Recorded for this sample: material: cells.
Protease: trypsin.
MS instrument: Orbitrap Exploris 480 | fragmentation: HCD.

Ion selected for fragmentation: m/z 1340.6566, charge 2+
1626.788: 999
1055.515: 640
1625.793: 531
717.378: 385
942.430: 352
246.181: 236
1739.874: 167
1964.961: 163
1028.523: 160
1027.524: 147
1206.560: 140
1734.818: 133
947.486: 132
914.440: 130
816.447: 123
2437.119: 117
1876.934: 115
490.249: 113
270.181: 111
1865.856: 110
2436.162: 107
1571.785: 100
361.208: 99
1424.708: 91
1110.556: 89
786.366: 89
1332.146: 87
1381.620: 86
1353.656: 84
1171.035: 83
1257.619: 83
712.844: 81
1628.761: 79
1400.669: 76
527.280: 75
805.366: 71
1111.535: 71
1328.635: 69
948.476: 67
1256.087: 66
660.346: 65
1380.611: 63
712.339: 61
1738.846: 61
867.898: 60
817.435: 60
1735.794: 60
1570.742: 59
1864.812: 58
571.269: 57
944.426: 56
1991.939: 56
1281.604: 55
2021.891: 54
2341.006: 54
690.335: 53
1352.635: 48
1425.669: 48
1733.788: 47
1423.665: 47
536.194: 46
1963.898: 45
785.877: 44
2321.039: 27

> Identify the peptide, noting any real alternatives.
AVVAGEYDHLPEAAFYMVGGIEDVK
Confidence: almost certain

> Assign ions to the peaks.
246.181 is y2 | 270.181 is b3 | 361.208 is y3 | 490.249 is y4 | 527.280 is b6 | 660.346 is y6 | 690.335 is b7 | 712.339 is b14²⁺ | 712.844 is b14²⁺ isotope | 717.378 is y7 | 785.877 is b15²⁺ | 805.366 is b8 | 816.447 is y8 | 942.430 is b9 | 947.486 is y9 | 1055.515 is b10 | 1110.556 is y10 | 1257.619 is y11 | 1281.604 is b12 | 1328.635 is y12 | 1332.146 is prec-NH3²⁺ | 1352.635 is b13 | 1423.665 is b14 | 1570.742 is b15 | 1625.793 is y15 | 1626.788 is y15 isotope | 1733.788 is b16 | 1738.846 is y16 | 1963.898 is b18

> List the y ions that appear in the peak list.
y2, y3, y4, y6, y7, y8, y9, y10, y11, y12, y15 and y16.

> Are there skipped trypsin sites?
None were missed.

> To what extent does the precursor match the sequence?
That is an error of +3.6 ppm, since the calculated m/z is 1340.6518.

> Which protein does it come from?
ATP synthase subunit beta (atpD, A1B8P0), residues 439 to 463.